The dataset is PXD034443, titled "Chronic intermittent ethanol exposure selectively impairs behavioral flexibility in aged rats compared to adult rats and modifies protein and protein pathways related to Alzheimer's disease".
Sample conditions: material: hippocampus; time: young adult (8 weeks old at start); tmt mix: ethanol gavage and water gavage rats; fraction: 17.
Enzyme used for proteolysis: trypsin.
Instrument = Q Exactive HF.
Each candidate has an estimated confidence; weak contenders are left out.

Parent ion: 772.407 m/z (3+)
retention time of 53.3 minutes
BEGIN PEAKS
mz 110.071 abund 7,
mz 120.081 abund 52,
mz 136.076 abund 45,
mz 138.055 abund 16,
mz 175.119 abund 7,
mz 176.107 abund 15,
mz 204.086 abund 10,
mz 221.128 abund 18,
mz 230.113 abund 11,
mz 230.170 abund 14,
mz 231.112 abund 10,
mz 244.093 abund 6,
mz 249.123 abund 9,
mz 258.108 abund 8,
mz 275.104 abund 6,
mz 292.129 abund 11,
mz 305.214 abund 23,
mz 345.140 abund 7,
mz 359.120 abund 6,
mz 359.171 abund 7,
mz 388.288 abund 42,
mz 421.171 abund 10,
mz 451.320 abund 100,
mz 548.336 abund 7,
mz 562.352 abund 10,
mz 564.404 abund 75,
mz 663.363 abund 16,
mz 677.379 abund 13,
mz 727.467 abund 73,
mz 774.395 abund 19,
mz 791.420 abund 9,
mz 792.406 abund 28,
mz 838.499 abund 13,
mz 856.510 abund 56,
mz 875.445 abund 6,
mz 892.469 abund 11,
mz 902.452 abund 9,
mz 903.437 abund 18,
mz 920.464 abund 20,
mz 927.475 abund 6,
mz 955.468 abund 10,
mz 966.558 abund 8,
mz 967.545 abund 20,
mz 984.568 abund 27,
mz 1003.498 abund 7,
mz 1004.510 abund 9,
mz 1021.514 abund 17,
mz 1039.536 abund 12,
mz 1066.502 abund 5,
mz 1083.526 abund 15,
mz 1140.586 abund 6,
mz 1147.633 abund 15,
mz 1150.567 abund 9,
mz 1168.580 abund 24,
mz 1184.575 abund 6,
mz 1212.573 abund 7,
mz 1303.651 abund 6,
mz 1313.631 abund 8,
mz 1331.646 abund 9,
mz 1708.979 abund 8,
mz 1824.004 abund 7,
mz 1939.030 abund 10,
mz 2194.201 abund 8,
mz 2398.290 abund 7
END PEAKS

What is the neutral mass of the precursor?
Subtract 1.00728 from the m/z and multiply the result by 3: 2314.199 Da.

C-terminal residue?
That is lysine (K).

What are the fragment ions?
120.081: imm. F, 136.076: imm. Y, 221.128: a2, 230.113: internal-TQ, 231.112: b2-H2O, 244.093: internal-QD, 249.123: b2, 258.108: internal-QE, 292.129: internal-YQ, 305.214: tag ion, 345.140: internal-TQD, 359.120: internal-QDD, 359.171: b3-H2O, 421.171: internal-EYQ, 451.320: y1, 548.336: internal-DK(tmtpro), 562.352: internal-K(tmtpro)E, 564.404: y2, 663.363: internal-DDK(tmtpro), 677.379: internal-DK(tmtpro)E, 727.467: y3, 791.420: internal-QDDK(tmtpro), 792.406: internal-DDK(tmtpro)E, 838.499: y4-H2O, 856.510: y4, 966.558: y5-H2O, 967.545: y5-NH3, 984.568: y5, 1039.536: b6, 1140.586: a7, 1147.633: y6, 1150.567: b7-H2O, 1168.580: b7, 1303.651: a8, 1313.631: b8-H2O, 1331.646: b8, 1708.979: y8, 1824.004: y9, 1939.030: y10

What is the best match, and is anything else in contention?
FTQDDK(tmtpro)EYQEYLK(tmtpro) (0.99)

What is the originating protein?
RNA guanine-7 methyltransferase activating subunit (Ramac, D4AD33), residues 19 to 31 (not unique: other genes encoding it, 1).